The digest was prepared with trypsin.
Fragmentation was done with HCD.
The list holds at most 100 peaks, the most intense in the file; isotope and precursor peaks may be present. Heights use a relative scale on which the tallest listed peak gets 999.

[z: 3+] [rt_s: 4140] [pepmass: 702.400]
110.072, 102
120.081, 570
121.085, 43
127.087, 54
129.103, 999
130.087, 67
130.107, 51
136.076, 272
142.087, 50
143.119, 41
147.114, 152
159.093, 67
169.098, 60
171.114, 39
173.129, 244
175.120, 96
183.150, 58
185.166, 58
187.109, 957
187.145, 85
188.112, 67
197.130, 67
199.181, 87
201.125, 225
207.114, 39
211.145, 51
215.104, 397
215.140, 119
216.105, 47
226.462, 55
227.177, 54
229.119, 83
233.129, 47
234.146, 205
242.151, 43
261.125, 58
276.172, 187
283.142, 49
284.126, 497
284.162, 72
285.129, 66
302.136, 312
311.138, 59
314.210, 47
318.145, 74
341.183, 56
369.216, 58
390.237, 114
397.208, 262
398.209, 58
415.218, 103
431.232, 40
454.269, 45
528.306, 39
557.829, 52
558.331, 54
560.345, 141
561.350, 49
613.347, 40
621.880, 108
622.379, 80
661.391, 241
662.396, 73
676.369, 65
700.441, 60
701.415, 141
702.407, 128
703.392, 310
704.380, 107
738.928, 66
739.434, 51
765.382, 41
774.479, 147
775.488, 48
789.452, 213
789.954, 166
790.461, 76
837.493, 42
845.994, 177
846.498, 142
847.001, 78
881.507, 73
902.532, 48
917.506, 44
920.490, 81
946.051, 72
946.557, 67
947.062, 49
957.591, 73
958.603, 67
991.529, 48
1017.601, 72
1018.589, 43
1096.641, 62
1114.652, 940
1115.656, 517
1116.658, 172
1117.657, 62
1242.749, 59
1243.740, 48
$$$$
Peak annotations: 147.114 y1 +K, 234.146 y2 +S, 390.237 y4 +GV, 560.345 y6 +GL, 661.391 y7 +T, 774.479 y8 +I, 1017.601 y11 +GSV, 1114.652 y12 +P, 557.829 y12++, 1242.749 y13 +K, 621.880 y13++, 738.928 y15++ +SF, 789.452 y16++ +T, 845.994 y17++ +L, 902.532 y18++ +L, 946.051 y19++ +S, 215.104 b2 +DV, 302.136 b3 +S, 415.218 b4 +L, 528.306 b5 +L, 129.103 y1-H2O, 130.087 y1-NH3, 1096.641 y12-H2O, 284.126 b3-H2O, 397.208 b4-H2O, 187.109 a2, 702.407 precursor+++, 143.119 internal GL-CO, 171.114 internal GL, 173.129 internal SL-CO, 187.145 internal LT-CO, 197.130 internal LT-H2O, 199.181 internal LL-CO, 201.125 internal SL, 215.140 internal LT, 227.177 internal LL, 276.172 internal FK, 314.210 internal SLL, 341.183 internal PGSV, 454.269 internal PGSVI, 120.081 F immonium, 121.085 F immonium 13C, 130.107 y1-H2O 13C, 188.112 a2 13C, 216.105 b2 13C, 285.129 b3-H2O 13C, 398.209 b4-H2O 13C, 558.331 y12++ 13C, 561.350 y6 13C, 622.379 y13++ 13C, 662.396 y7 13C, 739.434 y15++ 13C, 775.488 y8 13C, 789.954 y16++ 13C, 790.461 y16++ 13C2, 846.498 y17++ 13C, 847.001 y17++ 13C2, 946.557 y19++ 13C, 947.062 y19++ 13C2, 1115.656 y12 13C, 1116.658 y12 13C2, 1117.657 y12 13C3
Ranked matches:
1. DVSLLTSFKPGSVITGLGVSK | 0.99
Modifications: none; Elemental formula: C95H161N23O30; Explained intensity: 79%; Cleavages seen: 14 of 20; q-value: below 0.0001; Order taken from the database: D1-V2, S7-F8, G11-V13, G16-L17, G18-V19